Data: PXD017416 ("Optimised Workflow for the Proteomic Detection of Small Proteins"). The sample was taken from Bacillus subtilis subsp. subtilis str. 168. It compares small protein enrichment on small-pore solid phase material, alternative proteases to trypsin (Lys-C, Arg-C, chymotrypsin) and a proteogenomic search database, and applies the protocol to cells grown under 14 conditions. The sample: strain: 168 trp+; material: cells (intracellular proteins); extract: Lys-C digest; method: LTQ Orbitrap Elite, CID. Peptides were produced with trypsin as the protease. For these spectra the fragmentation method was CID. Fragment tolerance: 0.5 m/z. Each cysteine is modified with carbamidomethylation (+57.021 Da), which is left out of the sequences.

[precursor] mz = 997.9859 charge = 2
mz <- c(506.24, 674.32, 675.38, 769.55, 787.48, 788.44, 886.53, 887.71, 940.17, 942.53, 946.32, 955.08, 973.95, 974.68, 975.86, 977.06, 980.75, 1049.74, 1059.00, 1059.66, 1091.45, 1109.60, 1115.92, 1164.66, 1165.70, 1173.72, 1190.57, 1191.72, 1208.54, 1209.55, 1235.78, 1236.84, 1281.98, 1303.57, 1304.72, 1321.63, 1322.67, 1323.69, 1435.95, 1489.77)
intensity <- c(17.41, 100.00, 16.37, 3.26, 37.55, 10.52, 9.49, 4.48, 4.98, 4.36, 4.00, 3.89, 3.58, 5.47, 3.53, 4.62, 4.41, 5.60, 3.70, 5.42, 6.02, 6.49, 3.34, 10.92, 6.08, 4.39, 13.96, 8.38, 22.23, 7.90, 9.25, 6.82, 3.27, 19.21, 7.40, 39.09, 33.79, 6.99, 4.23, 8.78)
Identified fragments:
* 506.24 = y4
* 674.32 = y6
* 675.38 = y6 13C
* 769.55 = y7-H2O
* 787.48 = y7
* 788.44 = y7 13C
* 886.53 = y8
* 887.71 = y8 13C
* 946.32 = b9
* 1049.74 = y9
* 1091.45 = b10-H2O
* 1109.60 = b10
* 1164.66 = y10
* 1165.70 = y10 13C
* 1190.57 = b11-H2O
* 1191.72 = b11-H2O 13C
* 1208.54 = b11
* 1209.55 = b11 13C
* 1235.78 = y11
* 1236.84 = y11 13C
* 1303.57 = b12-H2O
* 1321.63 = b12
* 1322.67 = y12
* 1323.69 = y12 13C
* 1489.77 = b14
Call: VSEDELSADYVIPAPFDK, probability 0.99
PTMs: none; Formula: C90H135N19O32; Bond coverage: 8 of 17; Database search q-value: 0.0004; Measured neutral mass: 1993.957 Da; Termini: one end was not made by the enzyme